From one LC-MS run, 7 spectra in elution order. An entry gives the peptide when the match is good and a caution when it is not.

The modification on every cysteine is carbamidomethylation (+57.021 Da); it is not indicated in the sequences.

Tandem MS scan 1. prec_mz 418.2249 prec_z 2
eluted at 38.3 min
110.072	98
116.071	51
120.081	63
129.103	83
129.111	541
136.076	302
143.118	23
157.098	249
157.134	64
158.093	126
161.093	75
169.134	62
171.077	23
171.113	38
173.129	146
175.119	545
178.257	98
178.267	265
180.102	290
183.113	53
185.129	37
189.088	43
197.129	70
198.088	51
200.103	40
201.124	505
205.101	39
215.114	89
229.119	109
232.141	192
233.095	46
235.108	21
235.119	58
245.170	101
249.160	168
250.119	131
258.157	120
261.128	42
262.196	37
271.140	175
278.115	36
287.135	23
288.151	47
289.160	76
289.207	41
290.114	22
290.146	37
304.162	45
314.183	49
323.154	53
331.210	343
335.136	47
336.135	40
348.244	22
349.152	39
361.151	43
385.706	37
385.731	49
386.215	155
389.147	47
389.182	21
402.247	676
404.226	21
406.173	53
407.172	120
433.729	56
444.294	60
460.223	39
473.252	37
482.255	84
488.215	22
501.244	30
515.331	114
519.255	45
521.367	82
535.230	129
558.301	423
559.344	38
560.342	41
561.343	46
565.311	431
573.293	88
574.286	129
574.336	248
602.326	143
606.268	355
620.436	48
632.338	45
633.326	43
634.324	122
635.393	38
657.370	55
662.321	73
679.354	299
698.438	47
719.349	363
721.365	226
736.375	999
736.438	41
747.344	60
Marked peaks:
175.12 y1
232.14 y2
331.21 y3
402.25 y4
565.31 y5
679.35 y6
736.38 y7
157.10 b2
271.14 b3
158.09 y1-NH3
215.11 y2-NH3
314.18 y3-NH3
662.32 y6-NH3
719.35 y7-NH3
488.22 b5-NH3
129.10 a2
143.12 internal AV-CO
171.11 internal AV
235.11 internal YA
250.12 internal NY-CO
278.12 internal NY
335.14 internal GNY
349.15 internal NYA
406.17 internal GNYA
136.08 imm. Y
Candidate sequences:
1. VGNYAVGR (high, 99%)
Organism: Rhizobium etli; Order not fixed by the main ion series: none

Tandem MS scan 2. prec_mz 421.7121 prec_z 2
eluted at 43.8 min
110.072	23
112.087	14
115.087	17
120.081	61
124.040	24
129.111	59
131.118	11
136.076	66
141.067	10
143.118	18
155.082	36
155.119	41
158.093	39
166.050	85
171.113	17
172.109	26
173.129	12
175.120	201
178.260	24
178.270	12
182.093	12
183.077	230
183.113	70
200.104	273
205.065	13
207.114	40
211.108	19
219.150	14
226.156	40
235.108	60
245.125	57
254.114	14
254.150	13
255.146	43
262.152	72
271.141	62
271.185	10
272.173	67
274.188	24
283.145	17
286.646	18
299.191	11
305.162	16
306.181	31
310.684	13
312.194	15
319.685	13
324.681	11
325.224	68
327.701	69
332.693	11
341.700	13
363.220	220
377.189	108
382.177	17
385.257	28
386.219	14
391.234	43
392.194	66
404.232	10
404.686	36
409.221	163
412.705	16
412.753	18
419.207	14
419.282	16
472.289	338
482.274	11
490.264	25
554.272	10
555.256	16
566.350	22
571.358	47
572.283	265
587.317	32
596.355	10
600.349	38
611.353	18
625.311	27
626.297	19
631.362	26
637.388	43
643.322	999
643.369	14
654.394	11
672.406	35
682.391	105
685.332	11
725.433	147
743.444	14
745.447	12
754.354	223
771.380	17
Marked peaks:
175.12 y1
262.15 y2
409.22 y3
572.28 y4
286.65 y4++
643.32 y5
771.38 y6
200.10 b2
271.14 b3
158.09 y1-NH3
245.13 y2-NH3
392.19 y3-NH3
554.27 y4-H2O
555.26 y4-NH3
625.31 y5-H2O
626.30 y5-NH3
754.35 y6-NH3
377.19 y6-H2O++
182.09 b2-H2O
183.08 b2-NH3
254.11 b3-NH3
172.11 a2
412.71 prec-H2O++
207.11 internal AY-CO
235.11 internal AY
382.18 internal AYF
112.09 imm. R-NH3
120.08 imm. F
136.08 imm. Y
Candidate sequences:
1. AQAYFSR (high, 99%)
Organism: Rhizobium etli; Order not fixed by the main ion series: none

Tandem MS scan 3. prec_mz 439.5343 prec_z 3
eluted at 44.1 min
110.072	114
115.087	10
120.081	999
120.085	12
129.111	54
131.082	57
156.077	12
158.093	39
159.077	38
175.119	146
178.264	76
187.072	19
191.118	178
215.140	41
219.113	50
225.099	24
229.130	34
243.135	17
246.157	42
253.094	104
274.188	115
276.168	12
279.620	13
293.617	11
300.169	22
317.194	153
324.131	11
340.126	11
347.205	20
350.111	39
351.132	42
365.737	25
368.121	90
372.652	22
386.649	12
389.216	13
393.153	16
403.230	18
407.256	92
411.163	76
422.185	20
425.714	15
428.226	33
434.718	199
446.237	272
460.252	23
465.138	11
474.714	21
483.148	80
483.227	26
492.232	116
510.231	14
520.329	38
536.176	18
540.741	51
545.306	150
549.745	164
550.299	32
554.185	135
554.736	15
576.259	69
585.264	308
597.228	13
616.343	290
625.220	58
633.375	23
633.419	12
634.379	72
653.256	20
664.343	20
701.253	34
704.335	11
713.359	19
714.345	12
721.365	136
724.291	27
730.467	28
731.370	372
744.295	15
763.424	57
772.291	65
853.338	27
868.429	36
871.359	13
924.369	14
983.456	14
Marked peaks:
175.12 y1
246.16 y2
317.19 y3
446.24 y4
545.31 y5
616.34 y6
731.37 y7
868.43 y8
434.72 y8++
983.46 y9
492.23 y9++
549.75 y10++
585.26 y11++
219.11 b2
293.62 b5++
701.25 b6
351.13 b6++
772.29 b7
386.65 b7++
871.36 b8
158.09 y1-NH3
229.13 y2-NH3
300.17 y3-NH3
428.23 y4-H2O
713.36 y7-H2O
714.35 y7-NH3
425.71 y8-H2O++
483.23 y9-H2O++
540.74 y10-H2O++
576.26 y11-H2O++
191.12 a2
744.30 a7
187.07 internal AD
225.10 internal DH-CO
253.09 internal DH
324.13 internal HDA
368.12 internal DDH
483.15 internal DDHD
110.07 imm. H
120.08 imm. F
Candidate sequences:
1. FADDHDAVEAAR (high, 99%)
Organism: Rhizobium etli; Order not fixed by the main ion series: none
Apparently also in the isolation window: SAGNFEVR, charge 2, m/z 440.22; its peaks: b2 159.08, y2 274.19, y3 403.23, y4 550.30, y5 664.34, y6 721.37

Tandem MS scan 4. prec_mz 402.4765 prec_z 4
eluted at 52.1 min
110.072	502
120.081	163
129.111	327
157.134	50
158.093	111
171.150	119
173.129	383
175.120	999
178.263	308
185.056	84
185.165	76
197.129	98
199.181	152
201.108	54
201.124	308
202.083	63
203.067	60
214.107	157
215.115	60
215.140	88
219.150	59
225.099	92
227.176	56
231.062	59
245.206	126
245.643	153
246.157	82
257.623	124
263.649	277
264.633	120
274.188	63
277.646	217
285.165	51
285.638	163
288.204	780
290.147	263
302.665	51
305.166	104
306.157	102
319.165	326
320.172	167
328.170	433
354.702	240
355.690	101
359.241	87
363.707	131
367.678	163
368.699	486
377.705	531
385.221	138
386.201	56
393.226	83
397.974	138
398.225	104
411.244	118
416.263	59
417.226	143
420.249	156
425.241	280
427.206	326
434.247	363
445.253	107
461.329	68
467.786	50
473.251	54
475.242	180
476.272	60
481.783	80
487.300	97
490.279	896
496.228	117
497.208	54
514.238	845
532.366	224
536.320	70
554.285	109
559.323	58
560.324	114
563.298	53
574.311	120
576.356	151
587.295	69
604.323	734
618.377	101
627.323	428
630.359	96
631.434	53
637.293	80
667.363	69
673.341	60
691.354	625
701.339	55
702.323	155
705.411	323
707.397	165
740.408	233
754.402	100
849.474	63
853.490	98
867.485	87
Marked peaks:
175.12 y1
290.15 y2
427.21 y3
214.11 y3++
514.24 y4
257.62 y4++
627.32 y5
740.41 y6
853.49 y7
320.17 b2
417.23 b3
554.29 b4
277.65 b4++
328.17 b5++
754.40 b6
377.71 b6++
867.49 b7
434.25 b7++
158.09 y1-NH3
496.23 y4-H2O
497.21 y4-NH3
319.17 b5-H2O++
368.70 b6-H2O++
849.47 b7-H2O
425.24 b7-H2O++
481.78 b8-H2O++
397.97 prec-H2O++++
398.23 prec-NH3++++
173.13 internal TV-CO
199.18 internal II-CO
201.12 internal TV
225.10 internal SH
227.18 internal II
110.07 imm. H
Candidate sequences:
1. RYPHTVIIISHDR (high, 99%)
Organism: Rhizobium etli; Order not fixed by the main ion series: R1-Y2

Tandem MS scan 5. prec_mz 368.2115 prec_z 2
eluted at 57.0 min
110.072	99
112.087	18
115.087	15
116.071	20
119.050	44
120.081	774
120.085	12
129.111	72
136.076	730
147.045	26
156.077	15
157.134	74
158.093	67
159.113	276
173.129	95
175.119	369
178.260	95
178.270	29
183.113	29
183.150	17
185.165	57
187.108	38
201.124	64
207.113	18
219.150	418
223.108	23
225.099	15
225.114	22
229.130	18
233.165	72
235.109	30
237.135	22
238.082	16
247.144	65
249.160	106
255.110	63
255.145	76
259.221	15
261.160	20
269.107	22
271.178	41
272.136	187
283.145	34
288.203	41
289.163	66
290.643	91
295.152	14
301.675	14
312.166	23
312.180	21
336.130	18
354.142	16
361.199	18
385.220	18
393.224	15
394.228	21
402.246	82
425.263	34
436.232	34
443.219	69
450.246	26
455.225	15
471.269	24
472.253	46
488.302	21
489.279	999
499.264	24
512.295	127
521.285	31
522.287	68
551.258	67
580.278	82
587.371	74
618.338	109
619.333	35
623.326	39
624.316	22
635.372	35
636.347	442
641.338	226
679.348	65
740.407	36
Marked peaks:
175.12 y1
402.25 y4
636.35 y6
187.11 b2
158.09 y1-NH3
385.22 y4-NH3
618.34 y6-H2O
159.11 a2
112.09 imm. R-NH3
120.08 imm. F
Candidate sequences:
1. VSFGAVR (low, 50%)
2. VSLFGGR (very low, 10%)
Another sequence also explains some of the peaks.
Apparently also in the isolation window: YLSVESHIR, charge 3, m/z 368.53; its peaks: y2 288.20, y3 425.26, y4 512.30, y5 641.34, y6 740.41

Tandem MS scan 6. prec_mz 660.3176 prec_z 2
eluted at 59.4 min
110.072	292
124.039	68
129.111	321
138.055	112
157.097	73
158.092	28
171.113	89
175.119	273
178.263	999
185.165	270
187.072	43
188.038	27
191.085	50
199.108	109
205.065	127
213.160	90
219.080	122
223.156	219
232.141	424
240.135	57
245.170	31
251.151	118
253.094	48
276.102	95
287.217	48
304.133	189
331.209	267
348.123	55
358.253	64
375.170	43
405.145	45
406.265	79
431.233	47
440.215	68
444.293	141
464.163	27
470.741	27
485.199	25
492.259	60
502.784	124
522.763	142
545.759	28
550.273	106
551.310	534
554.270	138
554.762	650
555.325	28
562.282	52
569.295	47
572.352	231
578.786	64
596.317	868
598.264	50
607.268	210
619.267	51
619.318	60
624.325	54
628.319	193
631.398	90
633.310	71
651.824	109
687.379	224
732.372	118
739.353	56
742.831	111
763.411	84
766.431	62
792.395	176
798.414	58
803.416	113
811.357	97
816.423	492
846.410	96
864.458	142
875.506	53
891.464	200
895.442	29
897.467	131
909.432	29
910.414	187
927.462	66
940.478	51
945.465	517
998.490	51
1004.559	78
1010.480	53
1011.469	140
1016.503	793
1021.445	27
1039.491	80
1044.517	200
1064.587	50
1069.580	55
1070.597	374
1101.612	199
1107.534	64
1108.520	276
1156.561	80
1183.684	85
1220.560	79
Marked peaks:
175.12 y1
232.14 y2
331.21 y3
444.29 y4
572.35 y5
687.38 y6
816.42 y7
945.47 y8
1016.50 y9
1220.56 y11
157.10 b2
304.13 b3
375.17 b4
158.09 y1-NH3
555.33 y5-NH3
798.41 y7-H2O
927.46 y8-H2O
998.49 y9-H2O
1156.56 y11-CH4SO
240.14 b3-CH4SO
440.22 b5-CH4SO
628.32 prec-CH4SO++
276.10 internal GM(ox)A
348.12 internal M(ox)AE
405.15 internal GM(ox)AE
Candidate sequences:
1. VGM(ox)AEEDQIVGR (high, 99%)
Organism: Rhizobium etli; Order not fixed by the main ion series: none

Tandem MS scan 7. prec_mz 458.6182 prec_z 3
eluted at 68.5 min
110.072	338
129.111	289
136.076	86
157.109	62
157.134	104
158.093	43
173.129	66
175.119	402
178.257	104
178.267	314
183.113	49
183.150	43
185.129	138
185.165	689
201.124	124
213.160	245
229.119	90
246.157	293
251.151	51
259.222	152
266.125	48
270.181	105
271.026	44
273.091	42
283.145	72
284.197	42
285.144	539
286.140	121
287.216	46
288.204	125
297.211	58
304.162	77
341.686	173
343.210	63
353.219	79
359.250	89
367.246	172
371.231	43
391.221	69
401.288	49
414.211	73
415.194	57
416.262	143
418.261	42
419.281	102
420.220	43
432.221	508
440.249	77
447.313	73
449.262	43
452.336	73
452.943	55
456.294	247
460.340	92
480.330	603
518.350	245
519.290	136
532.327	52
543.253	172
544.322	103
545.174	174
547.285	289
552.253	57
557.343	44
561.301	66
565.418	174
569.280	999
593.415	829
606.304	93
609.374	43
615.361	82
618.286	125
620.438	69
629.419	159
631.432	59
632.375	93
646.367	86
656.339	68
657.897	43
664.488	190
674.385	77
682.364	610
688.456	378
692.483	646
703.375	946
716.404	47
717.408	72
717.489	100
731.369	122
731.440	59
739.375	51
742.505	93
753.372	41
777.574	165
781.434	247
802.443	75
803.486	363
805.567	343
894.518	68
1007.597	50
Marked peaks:
175.12 y1
304.16 y2
432.22 y3
569.28 y4
285.14 y4++
682.36 y5
341.69 y5++
781.43 y6
391.22 y6++
894.52 y7
1007.60 y8
609.37 y10++
367.25 b3
480.33 b4
593.42 b5
297.21 b5++
692.48 b6
805.57 b7
157.11 y1-H2O
158.09 y1-NH3
414.21 y3-H2O
415.19 y3-NH3
552.25 y4-NH3
288.20 b5-H2O++
452.34 a4
565.42 a5
664.49 a6
777.57 a7
452.94 prec-NH3+++
185.17 internal IV-CO
213.16 internal IV
251.15 internal LH
266.13 internal HQ
110.07 imm. H
Candidate sequences:
1. RPILIVLHQER (high, 99%)
Organism: Rhizobium etli; Order not fixed by the main ion series: P2-I3

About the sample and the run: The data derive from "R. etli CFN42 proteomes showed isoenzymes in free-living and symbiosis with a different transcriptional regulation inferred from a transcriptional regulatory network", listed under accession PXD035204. Source species: Rhizobium etli CFN 42. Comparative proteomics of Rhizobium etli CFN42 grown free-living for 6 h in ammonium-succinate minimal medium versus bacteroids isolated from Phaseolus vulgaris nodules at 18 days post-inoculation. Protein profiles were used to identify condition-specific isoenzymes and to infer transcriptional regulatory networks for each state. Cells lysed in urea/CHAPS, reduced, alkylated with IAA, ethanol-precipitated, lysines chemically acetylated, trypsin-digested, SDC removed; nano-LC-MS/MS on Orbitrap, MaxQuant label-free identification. Conditions of this sample: strain: CFN42; material: free-living cells; setting: free-living culture; time: 6 h growth; medium: minimal medium with ammonium chloride and succinate. Enzyme used for proteolysis: trypsin. The spectra come from LTQ, and fragmentation was by HCD.